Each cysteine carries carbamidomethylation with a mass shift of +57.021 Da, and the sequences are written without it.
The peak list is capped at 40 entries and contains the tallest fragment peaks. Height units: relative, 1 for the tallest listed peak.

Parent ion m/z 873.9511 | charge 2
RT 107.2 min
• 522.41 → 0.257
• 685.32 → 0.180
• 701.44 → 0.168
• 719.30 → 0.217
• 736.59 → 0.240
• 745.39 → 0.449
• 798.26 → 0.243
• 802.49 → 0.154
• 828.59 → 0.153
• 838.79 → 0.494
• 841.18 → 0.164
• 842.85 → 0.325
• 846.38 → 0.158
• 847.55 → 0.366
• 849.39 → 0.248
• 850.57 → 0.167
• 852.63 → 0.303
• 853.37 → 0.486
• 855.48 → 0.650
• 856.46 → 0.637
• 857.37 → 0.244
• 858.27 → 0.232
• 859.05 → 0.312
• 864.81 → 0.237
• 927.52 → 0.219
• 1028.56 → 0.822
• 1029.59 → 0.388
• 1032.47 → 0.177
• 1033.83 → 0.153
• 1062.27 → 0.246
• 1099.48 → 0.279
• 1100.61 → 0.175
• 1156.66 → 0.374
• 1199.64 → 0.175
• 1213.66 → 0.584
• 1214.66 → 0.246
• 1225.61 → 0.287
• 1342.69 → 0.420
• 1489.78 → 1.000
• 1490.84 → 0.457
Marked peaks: nothing assigned
Proposed peptides: unidentified
Neutral mass: 1745.888 Da

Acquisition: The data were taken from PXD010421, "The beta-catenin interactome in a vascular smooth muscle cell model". Taxon: Rattus norvegicus. Sample conditions: strain: A10 (ATCC CRL-1476); material: aortic vascular smooth muscle cells; medium: high glucose DMEM with 10% fetal bovine serum; treatment: anti-beta-catenin antibody pull-down; extract: immunoprecipitate eluate. Proteins were digested with trypsin. Mass spectrometer LTQ Orbitrap Elite, fragmentation CID. Fragment masses are of low resolution, good to about 0.5 m/z.